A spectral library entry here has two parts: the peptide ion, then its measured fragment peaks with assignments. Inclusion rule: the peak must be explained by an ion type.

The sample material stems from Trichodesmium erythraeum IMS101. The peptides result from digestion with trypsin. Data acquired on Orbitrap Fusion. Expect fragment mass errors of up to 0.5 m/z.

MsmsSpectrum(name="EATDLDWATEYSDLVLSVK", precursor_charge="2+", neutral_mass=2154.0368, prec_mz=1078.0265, peaks={
    147.09: (23.29, "y1"),
    159.08: (14.55, "immonium W"),
    173.09: (17.49, "a2"),
    183.10: (19.07, "b2-18"),
    201.10: (49.54, "b2"),
    229.14: (26.10, "y2-17"),
    246.19: (15.77, "y2"),
    284.13: (39.16, "b3-18"),
    302.11: (26.49, "b3"),
    316.14: (19.20, "y3-17"),
    333.17: (38.75, "y3"),
    399.13: (66.06, "b4-18"),
    400.12: (20.72, "b4-18 iso1"),
    417.13: (29.39, "b4"),
    428.24: (13.73, "y4-18"),
    446.24: (100.00, "y4"),
    447.23: (32.35, "y4 iso1"),
    502.19: (20.07, "a5"),
    512.19: (32.15, "b5-18 or y9^2"),
    530.24: (15.22, "b5"),
    545.35: (35.55, "y5"),
    617.23: (16.36, "a6"),
    627.21: (23.62, "b6-18"),
    645.23: (18.23, "b6"),
    658.41: (31.25, "y6"),
    773.47: (14.73, "y7"),
    813.34: (15.08, "b7-18"),
    831.35: (20.00, "b7"),
    860.46: (37.72, "y8"),
    1023.49: (31.08, "y9"),
    1024.48: (25.20, "y9 iso1"),
    1152.53: (39.92, "y10"),
    1153.56: (33.57, "y10 iso1"),
    1253.61: (54.00, "y11"),
    1254.55: (40.06, "y11 iso1"),
    1324.69: (17.16, "y12"),
    1625.75: (13.84, "y14")
})
How sure: 0.99